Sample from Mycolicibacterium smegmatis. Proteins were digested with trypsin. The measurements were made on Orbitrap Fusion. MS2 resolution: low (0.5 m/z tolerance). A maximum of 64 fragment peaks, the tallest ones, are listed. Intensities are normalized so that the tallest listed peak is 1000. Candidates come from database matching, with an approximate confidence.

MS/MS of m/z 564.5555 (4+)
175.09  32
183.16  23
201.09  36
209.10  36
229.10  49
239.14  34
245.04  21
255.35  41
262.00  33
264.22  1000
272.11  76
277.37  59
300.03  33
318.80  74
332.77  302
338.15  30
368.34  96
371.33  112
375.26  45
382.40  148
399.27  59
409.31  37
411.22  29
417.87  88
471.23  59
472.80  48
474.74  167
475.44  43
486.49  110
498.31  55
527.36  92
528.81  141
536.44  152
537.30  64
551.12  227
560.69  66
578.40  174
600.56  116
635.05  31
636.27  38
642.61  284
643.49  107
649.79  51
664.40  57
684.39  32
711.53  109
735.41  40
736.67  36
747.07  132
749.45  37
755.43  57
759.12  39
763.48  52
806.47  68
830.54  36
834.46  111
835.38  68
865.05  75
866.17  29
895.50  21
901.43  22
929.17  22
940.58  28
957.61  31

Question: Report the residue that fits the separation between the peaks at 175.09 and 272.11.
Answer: The two peaks differ by 97.02; this matches proline (P), residue mass 97.05.

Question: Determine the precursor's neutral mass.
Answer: The expression (m/z − 1.00728) × 4 evaluates to 2254.193 Da.

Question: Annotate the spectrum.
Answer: y1 +R at 175.09, y2 +P at 272.11, y4 +VR at 527.36, y4(2+) at 264.22, y8 at 957.61, y9(2+) +V at 528.81, y10(2+) +V at 578.40, y12(2+) +HE at 711.53, y12(3+) at 474.74, y13(2+) +A at 747.07, y16(2+) +HQV at 929.17, b3 +RIE at 399.27, b4 +H at 536.44, b5 +Q at 664.40, b5(2+) at 332.77, b6 +V at 763.48, b6(2+) at 382.40, b7 +A at 834.46, b7(2+) at 417.87, b8(2+) +H at 486.49, b9(2+) +E at 551.12, b10(2+) +V at 600.56, b15(2+) at 865.05, a3 or y6(2+) at 371.33, y5 or y11(2+) at 642.61, b4 isotope at 537.30, b7 isotope at 835.38

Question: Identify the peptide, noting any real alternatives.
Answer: RIEHQVAHEVVSEVDVRPR (99%)

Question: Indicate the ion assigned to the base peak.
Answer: You are looking at y4(2+) at m/z 264.22, which corresponds to the last 4 residues (VRPR), charge 2+.

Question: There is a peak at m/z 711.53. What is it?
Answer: m/z: 711.53 | Ion: y12(2+) | Description: the last 12 residues (HEVVSEVDVRPR), charge 2+